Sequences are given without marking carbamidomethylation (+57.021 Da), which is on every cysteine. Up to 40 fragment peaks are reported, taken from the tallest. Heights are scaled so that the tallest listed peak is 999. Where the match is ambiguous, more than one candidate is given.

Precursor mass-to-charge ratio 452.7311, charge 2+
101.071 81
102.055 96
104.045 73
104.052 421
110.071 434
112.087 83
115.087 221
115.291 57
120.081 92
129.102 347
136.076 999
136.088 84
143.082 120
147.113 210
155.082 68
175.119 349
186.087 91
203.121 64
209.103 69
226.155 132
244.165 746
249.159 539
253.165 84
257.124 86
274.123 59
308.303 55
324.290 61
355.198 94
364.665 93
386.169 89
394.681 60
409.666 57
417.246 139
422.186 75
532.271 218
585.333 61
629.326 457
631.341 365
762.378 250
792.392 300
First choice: AAMVDLER
Match confidence: 99%
Alternatives: none close
Modifications: none | Theoretical neutral mass: 903.4484 Da | Bond coverage: 5 of 7 | Protein: Lysozyme inhibitor LprI-like N-terminal domain-containing protein (Rmet_4245, Q1LFG4) | Position in protein: 69-76 | Protein's organism: Cupriavidus metallidurans | Measured neutral mass: 903.448 Da
Ion assignments: 102.06 [E immonium], 104.05 [M immonium], 112.09 [R-NH3 immonium], 115.09 [a2], 143.08 [b2], 175.12 [y1], 274.12 [b3], 417.25 [y3], 532.27 [y4], 631.34 [y5], 762.38 [y6]

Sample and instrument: This one is from Cupriavidus metallidurans CH34. The sample: medium: Tris-buffered mineral salt medium with sodium gluconate. Enzyme used for proteolysis: trypsin. These are HCD spectra acquired on Orbitrap Exploris 480.